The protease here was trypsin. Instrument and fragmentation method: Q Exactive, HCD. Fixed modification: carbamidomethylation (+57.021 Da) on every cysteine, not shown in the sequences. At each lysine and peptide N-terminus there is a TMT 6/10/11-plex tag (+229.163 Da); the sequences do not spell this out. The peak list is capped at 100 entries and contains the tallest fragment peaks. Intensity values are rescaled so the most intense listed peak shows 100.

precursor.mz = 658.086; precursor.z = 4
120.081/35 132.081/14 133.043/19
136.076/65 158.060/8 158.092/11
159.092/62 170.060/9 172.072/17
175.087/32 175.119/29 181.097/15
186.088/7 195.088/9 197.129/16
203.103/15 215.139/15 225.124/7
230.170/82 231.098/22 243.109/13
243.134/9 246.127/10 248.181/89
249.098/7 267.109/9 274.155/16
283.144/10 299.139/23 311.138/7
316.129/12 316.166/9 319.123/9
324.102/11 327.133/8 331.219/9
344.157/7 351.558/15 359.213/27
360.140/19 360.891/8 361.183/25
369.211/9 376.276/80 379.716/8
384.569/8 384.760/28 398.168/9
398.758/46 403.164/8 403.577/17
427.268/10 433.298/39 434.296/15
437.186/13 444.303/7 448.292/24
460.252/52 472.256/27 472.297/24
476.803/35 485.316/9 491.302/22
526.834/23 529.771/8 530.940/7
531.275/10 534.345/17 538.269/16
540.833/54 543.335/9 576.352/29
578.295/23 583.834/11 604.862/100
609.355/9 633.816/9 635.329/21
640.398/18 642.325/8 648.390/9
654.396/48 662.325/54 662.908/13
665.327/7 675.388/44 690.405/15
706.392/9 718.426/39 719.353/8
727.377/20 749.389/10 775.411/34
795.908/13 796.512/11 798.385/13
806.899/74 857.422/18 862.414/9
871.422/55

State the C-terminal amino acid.
Arginine, written R.

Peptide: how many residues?
Number of residues: 19.

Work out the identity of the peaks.
immonium F = 120.081, y1-NH3 = 158.092, immonium W = 159.092, y1 = 175.119, y3²⁺ = 181.097, intact tag = 230.170, a1 = 331.219, y3-NH3 = 344.157, b1 = 359.213, y3 = 361.183, b4²⁺ = 369.211, a2 = 444.303, y4 = 460.252, LW(+15.99)VG internal = 472.256, b2 = 472.297, b11³⁺ = 538.269, b3 = 609.355, b8²⁺ = 635.329, y5 = 662.325, b10²⁺ = 749.389, y6 = 775.411, b11-NH3²⁺ = 798.385, b11²⁺ = 806.899, b12-H2O²⁺ = 862.414, b12²⁺ = 871.422

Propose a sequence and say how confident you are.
{"EIHQFNRDVEDEILW(+15.99)VGER": 0.90}

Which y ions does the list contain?
y1, y3, y4, y5 and y6.